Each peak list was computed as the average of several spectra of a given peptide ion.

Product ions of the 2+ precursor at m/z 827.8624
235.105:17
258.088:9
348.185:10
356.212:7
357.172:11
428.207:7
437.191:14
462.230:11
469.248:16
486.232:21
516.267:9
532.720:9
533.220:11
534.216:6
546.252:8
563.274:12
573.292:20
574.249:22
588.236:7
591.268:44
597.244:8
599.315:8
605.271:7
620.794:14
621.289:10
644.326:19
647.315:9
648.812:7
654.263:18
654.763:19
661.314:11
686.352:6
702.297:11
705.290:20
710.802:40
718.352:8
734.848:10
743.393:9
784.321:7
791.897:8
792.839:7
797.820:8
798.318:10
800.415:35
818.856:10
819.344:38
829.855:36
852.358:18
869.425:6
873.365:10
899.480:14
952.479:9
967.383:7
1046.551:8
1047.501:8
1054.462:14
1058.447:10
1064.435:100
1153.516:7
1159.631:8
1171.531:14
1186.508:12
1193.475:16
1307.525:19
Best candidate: AYLNEPDFMHMMR
Conf.: 99%
Modifications: none | Elemental formula: C72H107N19O20S3 | Residues whose order the peaks leave open: A1-Y2, M11-R13
Peak assignments: 437.191 is y3; 574.249 is y4; 705.290 is y5; 852.358 is y6; 967.383 is y7; 1064.435 is y8; 532.720 is y8++; 1193.475 is y9; 597.244 is y9++; 1307.525 is y10; 654.263 is y10++; 710.802 is y11++; 235.105 is b2; 348.185 is b3; 462.230 is b4; 591.268 is b5; 588.236 is y9-H2O++; 702.297 is y11-NH3++; 563.274 is a5; 818.856 is precursor-H2O++; 819.344 is precursor-NH3++; 357.172 is int(LNE); 533.220 is y8++ iso1; 654.763 is y10++ iso1

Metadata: This sample is of Zea mays origin. The fragments were produced by CID.